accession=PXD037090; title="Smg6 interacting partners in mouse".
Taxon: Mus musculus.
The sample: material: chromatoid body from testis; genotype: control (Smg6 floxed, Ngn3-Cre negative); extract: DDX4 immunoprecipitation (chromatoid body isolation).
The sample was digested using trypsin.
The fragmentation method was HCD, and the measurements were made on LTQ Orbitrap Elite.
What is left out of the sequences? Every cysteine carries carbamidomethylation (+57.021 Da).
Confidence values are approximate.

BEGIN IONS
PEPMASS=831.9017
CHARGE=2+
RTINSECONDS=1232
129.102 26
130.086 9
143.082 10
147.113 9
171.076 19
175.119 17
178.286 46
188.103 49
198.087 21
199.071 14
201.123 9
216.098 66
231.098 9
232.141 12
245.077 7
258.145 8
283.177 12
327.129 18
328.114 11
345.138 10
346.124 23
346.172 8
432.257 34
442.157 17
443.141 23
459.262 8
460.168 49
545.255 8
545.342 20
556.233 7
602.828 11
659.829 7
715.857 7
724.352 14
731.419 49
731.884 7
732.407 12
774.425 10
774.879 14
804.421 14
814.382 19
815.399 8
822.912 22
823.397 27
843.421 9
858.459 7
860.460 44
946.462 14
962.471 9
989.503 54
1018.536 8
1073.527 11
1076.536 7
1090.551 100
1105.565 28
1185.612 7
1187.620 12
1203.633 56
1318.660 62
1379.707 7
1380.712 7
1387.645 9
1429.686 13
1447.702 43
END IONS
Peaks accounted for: 147.113: y1, 432.257: y3, 545.342: y4, 731.419: y5, 860.460: y6, 989.503: y7, 1090.551: y8, 1203.633: y9, 1318.660: y10, 659.829: y10++, 1447.702: y11, 724.352: y11++, 774.879: y12++, 216.098: b2, 345.138: b3, 460.168: b4, 1387.645: b11, 129.102: y1-H2O, 130.086: y1-NH3, 258.145: y2-H2O, 1073.527: y8-NH3, 1429.686: y11-H2O, 198.087: b2-H2O, 199.071: b2-NH3, 327.129: b3-H2O, 328.114: b3-NH3, 442.157: b4-H2O, 443.141: b4-NH3, 188.103: a2, 231.098: TE internal, 245.077: ED internal, 346.124: TED internal
ID: NTEDLTEEWLREK
How sure: 99%
Modifications: none | Chemical formula: C71H111N19O27 | Monoisotopic mass: 1661.7897 Da | Explained intensity: 69% | Backbone bonds with an ion: 12 of 12 | Taxon: Mus musculus | Observed mass: 1661.789 Da